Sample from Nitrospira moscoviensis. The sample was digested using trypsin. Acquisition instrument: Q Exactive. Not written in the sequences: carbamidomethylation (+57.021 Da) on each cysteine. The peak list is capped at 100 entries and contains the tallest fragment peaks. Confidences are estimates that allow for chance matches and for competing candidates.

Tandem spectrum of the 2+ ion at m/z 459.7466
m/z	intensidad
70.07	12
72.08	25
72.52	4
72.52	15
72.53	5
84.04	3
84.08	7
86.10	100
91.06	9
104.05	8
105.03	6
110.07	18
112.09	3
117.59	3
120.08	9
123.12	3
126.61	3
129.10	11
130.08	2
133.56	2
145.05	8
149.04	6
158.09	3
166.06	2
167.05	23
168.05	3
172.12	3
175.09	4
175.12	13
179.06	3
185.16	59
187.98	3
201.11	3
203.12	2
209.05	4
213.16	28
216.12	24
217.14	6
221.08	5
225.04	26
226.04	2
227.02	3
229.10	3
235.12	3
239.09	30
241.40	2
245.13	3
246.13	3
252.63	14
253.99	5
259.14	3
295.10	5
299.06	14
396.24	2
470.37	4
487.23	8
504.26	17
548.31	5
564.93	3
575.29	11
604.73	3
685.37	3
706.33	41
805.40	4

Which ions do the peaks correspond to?
- y1, 175.12
- y4, 504.26
- y4(2+), 252.63
- y5, 575.29
- y6, 706.33
- y7, 805.40
- b2, 213.16
- y1-NH3, 158.09
- y2-NH3, 259.14
- y4-NH3, 487.23
- a2, 185.16
- internal-PM-CO, 201.11
- internal-PM, 229.10
- immonium P, 70.07
- immonium V, 72.08
- immonium L/I, 86.10
- immonium M, 104.05
- immonium R-NH3, 112.09

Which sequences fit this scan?
IVMAPMTR
Certainty: firm, 99%

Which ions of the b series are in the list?
b2.

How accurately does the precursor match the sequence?
The calculated value is m/z 459.7486, and the resulting error is -4.4 ppm.

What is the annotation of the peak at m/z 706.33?
You are looking at y6 at m/z 706.33, which corresponds to the last 6 residues (MAPMTR), charge 1+.

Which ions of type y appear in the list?
y1, y4, y5, y6 and y7.